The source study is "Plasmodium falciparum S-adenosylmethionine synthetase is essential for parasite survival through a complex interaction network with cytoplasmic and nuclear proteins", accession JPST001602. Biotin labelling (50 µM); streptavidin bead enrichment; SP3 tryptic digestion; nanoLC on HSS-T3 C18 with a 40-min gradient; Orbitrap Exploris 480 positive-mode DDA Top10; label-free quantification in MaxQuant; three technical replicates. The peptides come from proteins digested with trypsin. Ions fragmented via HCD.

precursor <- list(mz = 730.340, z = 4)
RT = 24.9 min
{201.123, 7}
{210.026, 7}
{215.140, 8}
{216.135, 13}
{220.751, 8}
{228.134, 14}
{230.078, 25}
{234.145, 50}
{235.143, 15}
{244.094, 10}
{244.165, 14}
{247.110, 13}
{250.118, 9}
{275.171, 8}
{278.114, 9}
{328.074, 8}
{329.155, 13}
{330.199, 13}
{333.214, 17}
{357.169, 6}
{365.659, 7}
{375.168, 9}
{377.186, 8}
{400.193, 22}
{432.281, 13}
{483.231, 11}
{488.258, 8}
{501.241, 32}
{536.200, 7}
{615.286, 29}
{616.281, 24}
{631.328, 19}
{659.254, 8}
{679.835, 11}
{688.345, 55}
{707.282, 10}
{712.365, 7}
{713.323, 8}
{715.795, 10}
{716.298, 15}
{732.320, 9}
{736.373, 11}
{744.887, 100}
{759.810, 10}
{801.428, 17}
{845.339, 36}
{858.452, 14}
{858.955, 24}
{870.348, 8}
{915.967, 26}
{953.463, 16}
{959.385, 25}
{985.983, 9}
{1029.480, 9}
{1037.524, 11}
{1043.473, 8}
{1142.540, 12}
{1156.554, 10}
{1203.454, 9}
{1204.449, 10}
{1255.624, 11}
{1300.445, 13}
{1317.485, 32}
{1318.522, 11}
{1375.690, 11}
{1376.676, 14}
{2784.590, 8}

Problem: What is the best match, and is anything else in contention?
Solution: RGDATNDDNEDNIINSNDDRLEVVSK (prob. 0.99)

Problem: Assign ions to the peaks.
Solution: 234.145 -> y2+; 333.214 -> y3+; 432.281 -> y4+; 631.328 -> y11++; 1375.690 -> y12+; 688.345 -> y12++; 744.887 -> y13++; 801.428 -> y14++; 858.452 -> y15++; 915.967 -> y16++; 329.155 -> b3+; 400.193 -> b4+; 501.241 -> b5+; 615.286 -> b6+; 365.659 -> b7++; 845.339 -> b8+; 959.385 -> b9+; 1203.454 -> b11+; 1317.485 -> b12+; 659.254 -> b12++; 715.795 -> b13++; 216.135 -> y2-H2O+; 679.835 -> y12-NH3++; 736.373 -> y13-NH3++; 483.231 -> b5-H2O+; 536.200 -> b10-NH3++; 707.282 -> b13-NH3++; 228.134 -> NI internal; 230.078 -> ND internal; 244.094 -> NE internal; 716.298 -> b13++ iso1; 858.955 -> y15++ iso1; 1204.449 -> b11+ iso1

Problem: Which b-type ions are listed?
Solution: b3, b4, b5, b6, b7, b8, b9, b11, b12 and b13.

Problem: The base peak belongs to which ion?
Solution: The ion y13++ gives the peak at m/z 744.887; it corresponds to the last 13 residues (INSNDDRLEVVSK), charge 2+.

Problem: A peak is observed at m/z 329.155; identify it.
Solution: m/z 329.155 is assigned as b3+, that is, the first 3 residues (RGD), charge 1+.